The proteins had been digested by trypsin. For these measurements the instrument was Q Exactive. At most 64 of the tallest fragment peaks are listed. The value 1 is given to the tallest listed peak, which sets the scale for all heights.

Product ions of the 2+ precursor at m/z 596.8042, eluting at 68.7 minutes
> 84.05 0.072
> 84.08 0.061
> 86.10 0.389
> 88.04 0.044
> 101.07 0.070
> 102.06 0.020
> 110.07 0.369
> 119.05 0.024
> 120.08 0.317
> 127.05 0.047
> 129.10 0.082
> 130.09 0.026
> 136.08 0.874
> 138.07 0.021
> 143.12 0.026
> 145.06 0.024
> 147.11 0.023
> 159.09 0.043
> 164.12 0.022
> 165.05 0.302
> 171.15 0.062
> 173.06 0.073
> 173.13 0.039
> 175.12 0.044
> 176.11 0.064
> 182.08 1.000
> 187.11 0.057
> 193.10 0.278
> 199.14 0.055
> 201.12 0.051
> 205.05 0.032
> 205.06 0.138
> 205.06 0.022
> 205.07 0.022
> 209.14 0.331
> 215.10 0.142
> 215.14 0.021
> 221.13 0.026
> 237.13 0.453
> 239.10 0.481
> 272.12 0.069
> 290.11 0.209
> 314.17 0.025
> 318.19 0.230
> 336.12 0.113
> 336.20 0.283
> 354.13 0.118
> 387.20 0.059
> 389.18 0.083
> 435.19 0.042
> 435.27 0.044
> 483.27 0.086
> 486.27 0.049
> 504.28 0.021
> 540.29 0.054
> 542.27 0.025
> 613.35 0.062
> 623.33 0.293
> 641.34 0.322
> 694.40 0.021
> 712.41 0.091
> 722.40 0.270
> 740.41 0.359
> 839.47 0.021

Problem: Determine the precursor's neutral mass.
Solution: A neutral mass of 1191.594 Da follows from (m/z − 1.00728) × 2.

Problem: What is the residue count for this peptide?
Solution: 11 residues.

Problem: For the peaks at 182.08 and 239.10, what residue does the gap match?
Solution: Measured gap 57.02 versus residue mass 57.02: a match to glycine (G).

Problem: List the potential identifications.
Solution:
1. HVVFGSVVEGY	very strong

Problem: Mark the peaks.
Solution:
m/z 84.05: immonium E-H2O
m/z 102.06: immonium E
m/z 110.07: immonium H
m/z 120.08: immonium F
m/z 127.05: int(GS-H2O)
m/z 136.08: immonium Y
m/z 145.06: int(GS)
m/z 171.15: int(VV-CO)
m/z 182.08: y1
m/z 187.11: int(SV)
m/z 199.14: int(VV)
m/z 209.14: a2
m/z 237.13: b2
m/z 239.10: y2
m/z 318.19: b3-H2O
m/z 336.20: b3
m/z 483.27: b4
m/z 540.29: b5

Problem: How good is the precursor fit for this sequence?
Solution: m/z (calc) = 596.8035; error = +1.2 ppm.